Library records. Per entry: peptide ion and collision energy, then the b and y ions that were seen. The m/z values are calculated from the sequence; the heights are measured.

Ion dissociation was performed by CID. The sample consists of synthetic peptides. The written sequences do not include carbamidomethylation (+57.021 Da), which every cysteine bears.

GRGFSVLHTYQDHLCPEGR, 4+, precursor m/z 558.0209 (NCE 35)
[175.119 2] <y1>
[214.130 2] <b2>
[229.622 3] <y4^2>
[232.140 29] <y2>
[271.151 2] <b3>
[285.493 1] <b8^3>
[302.664 2] <b6^2>
[309.637 3] <y5^2>
[328.484 2] <y8^3>
[359.206 3] <b7^2>
[361.183 2] <y3>
[366.179 15] <y6^2>
[371.170 3] <y9^3>
[416.216 2] <b11^3>
[418.220 1] <b4>
[425.524 2] <y10^3>
[427.735 45] <b8^2>
[434.708 18] <y7^2>
[454.558 2] <b12^3>
[458.236 94] <y4>
[459.207 27] <y11^3>
[478.259 32] <b9^2>
[492.222 9] <y8^2>
[500.244 69] <b13^3>
[505.252 66] <b5>
[537.939 31] <b14^3>
[542.588 21] <y13^3>
[575.611 4] <y14^3>
[591.283 44] <b15^3>
[604.320 32] <b6>
[618.266 69] <y5>
[623.820 5] <b11^2>
[637.783 42] <y10^2>
[653.644 2] <y16^3>
[666.648 51] <b17^3>
[672.651 23] <y17^3>
[681.333 34] <b12^2>
[685.655 3] <b18^3>
[688.307 100] <y11^2>
[717.404 65] <b7>
[724.685 4] <y18^3>
[731.350 28] <y6>
[749.863 56] <b13^2>
[756.836 43] <y12^2>
[806.405 9] <b14^2>
[813.378 5] <y13^2>
[854.463 4] <b8>
[862.912 1] <y14^2>
[868.409 4] <y7>
[886.420 6] <b15^2>
[983.436 2] <y8>
[1118.574 1] <b10>
[1274.558 1] <y10>

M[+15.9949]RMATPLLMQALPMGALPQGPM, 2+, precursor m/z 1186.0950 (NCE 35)
[529.244 56] <y5>
[607.269 11] <b5>
[642.328 8] <y6>
[770.387 4] <y8>
[817.406 5] <b7>
[865.435 2] <b16^2>
[921.977 3] <b17^2>
[930.490 10] <b8>
[998.480 100] <y10>
[1061.530 11] <b9>
[1063.043 13] <b20^2>
[1111.564 17] <y11>
[1112.577 11] <y21^2>
[1260.626 12] <b11>
[1310.660 14] <y13>
[1373.710 85] <b12>
[1441.700 5] <y14>
[1554.784 2] <y15>
[1601.803 8] <b14>
[1658.825 2] <b15>
[1729.862 10] <b16>
[1764.921 8] <y17>
[1842.946 48] <b17>
[1865.969 1] <y18>

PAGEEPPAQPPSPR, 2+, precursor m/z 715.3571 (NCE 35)
[226.119 2] <b3>
[355.161 8] <b4>
[456.257 4] <y4>
[473.759 20] <y9^2>
[484.204 31] <b5>
[553.309 53] <y5>
[581.257 4] <b6>
[681.368 5] <y6>
[749.346 4] <b8>
[849.458 10] <y8>
[877.405 35] <b9>
[946.510 100] <y9>
[1075.553 12] <y10>
[1158.543 1] <b12>
[1261.617 4] <y12>

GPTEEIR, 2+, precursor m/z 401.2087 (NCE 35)
[155.081 5] <b2>
[175.119 3] <y1>
[256.129 5] <b3>
[288.203 9] <y2>
[324.172 100] <y5^2>
[372.698 5] <y6^2>
[385.172 6] <b4>
[417.246 10] <y3>
[514.214 2] <b5>
[546.288 11] <y4>
[627.298 2] <b6>
[647.336 15] <y5>

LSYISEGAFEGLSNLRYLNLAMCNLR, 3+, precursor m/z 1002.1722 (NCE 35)
[364.187 3] <b3>
[477.271 2] <b4>
[562.277 3] <y4>
[693.317 7] <y5>
[712.368 7] <y11^2>
[764.354 8] <y6>
[768.911 2] <y12^2>
[821.404 3] <b8>
[825.932 9] <y13^2>
[869.444 12] <b16^2>
[877.438 4] <y7>
[925.990 2] <y15^2>
[950.976 3] <b17^2>
[954.501 33] <y16^2>
[968.472 2] <b9>
[991.481 7] <y8>
[1019.022 22] <y17^2>
[1064.539 2] <b19^2>
[1092.556 43] <y18^2>
[1097.515 3] <b10>
[1104.565 3] <y9>
[1121.081 4] <b20^2>
[1128.075 15] <y19^2>
[1154.536 2] <b11>
[1156.586 67] <y20^2>
[1221.107 29] <y21^2>
[1222.120 16] <b22^2>
[1264.623 100] <y22^2>
[1267.629 6] <y10>
[1321.165 21] <y23^2>
[1354.652 1] <b13>
[1402.697 6] <y24^2>
[1415.699 2] <b25^2>
[1446.213 2] <y25^2>

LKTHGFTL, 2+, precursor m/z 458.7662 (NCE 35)
[132.102 2] <y1>
[233.150 24] <y2>
[242.186 11] <b2>
[343.234 9] <b3>
[380.218 3] <y3>
[393.219 100] <b7^2>
[402.224 35] <y7^2>
[437.239 11] <y4>
[480.293 27] <b4>
[537.314 7] <b5>
[574.298 8] <y5>
[675.346 42] <y6>
[684.383 24] <b6>
[785.430 17] <b7>
[803.441 10] <y7>